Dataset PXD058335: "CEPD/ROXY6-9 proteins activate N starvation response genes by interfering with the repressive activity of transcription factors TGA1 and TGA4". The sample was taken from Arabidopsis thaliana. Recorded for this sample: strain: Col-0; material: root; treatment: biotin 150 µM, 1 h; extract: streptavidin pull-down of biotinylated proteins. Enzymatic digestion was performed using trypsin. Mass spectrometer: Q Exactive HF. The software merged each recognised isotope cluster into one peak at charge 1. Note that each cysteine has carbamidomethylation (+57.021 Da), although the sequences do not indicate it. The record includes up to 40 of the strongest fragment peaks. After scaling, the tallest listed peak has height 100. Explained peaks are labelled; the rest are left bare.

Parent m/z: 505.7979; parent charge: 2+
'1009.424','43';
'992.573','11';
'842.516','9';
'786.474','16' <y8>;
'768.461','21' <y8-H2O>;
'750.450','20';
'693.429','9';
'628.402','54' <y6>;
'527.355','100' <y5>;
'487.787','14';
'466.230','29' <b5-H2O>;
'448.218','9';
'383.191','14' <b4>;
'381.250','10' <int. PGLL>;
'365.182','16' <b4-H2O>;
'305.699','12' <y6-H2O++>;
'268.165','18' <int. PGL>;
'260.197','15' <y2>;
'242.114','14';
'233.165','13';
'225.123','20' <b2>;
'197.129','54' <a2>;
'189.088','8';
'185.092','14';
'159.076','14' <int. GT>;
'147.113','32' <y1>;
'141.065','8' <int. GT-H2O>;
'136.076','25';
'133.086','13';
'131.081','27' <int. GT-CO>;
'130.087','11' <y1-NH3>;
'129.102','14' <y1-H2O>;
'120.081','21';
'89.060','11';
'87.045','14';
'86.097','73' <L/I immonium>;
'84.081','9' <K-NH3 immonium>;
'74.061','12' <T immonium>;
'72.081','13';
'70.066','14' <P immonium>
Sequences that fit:
1. [Gln->pyro-Glu]-QIGTTPGLLK - secure
Mods: cyclisation to pyroglutamate on the N-terminus; Calculated mass: 1009.5808 Da; Precursor mass error: +0.4 ppm; Intensity explained: 69%; Bond coverage: 5 of 9; Residues whose order the peaks leave open: Q1-I2, G3-T4, P6-L8